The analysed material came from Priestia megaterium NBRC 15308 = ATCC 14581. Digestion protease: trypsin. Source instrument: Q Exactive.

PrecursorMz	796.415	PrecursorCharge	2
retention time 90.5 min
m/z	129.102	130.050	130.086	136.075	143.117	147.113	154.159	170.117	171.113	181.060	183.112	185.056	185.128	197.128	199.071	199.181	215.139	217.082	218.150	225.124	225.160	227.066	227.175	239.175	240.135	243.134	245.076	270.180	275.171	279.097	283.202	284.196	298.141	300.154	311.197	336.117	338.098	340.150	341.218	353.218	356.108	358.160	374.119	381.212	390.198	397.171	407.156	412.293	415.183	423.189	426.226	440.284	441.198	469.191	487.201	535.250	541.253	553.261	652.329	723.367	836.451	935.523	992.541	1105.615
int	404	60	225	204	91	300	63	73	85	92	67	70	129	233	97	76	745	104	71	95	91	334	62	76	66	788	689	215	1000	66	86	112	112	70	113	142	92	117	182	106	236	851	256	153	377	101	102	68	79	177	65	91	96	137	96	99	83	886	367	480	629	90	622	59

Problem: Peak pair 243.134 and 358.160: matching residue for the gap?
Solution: Gap 115.026: aspartate (D), residue mass 115.027.

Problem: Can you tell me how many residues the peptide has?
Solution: Residue count: 15.

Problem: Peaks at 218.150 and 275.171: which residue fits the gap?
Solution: A difference of 57.021 is observed; it matches glycine (G), residue mass 57.021.

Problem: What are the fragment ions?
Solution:
m/z 275.17: y3
m/z 553.26: y5
m/z 358.16: b3
m/z 243.13: b2
m/z 215.14: a2
m/z 245.08: int. ED
m/z 836.45: y8
m/z 992.54: y10
m/z 723.37: y7
m/z 129.10: y1-H2O
m/z 390.20: y4
m/z 652.33: y6
m/z 227.07: int. ED-H2O
m/z 147.11: y1
m/z 374.12: int. EDE
m/z 356.11: int. EDE-H2O
m/z 130.09: y1-NH3
m/z 270.18: int. LGV
m/z 136.08: immonium Y
m/z 341.22: int. GVLA
m/z 336.12: int. YDG
m/z 469.19: b4-H2O
m/z 185.13: int. LA
m/z 340.15: b3-H2O
m/z 284.20: int. VLA
m/z 217.08: int. ED-CO
m/z 407.16: int. YDGA
m/z 535.25: y5-H2O
m/z 487.20: b4
m/z 225.12: b2-H2O
m/z 143.12: int. LG-CO
m/z 935.52: y9
m/z 171.11: int. LG
m/z 415.18: int. DELG
m/z 218.15: y2
m/z 300.15: int. ELG
m/z 279.10: int. YD
m/z 1105.62: y11

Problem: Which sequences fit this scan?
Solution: IEDELGVLAVYDGAK - 99%

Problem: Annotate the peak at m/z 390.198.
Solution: The peak at m/z 390.198 is the ion y4, which here means the last 4 residues (DGAK), charge 1+.

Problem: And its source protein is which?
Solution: Enolase (eno, A0A0B6AWN1), residues 410 to 424.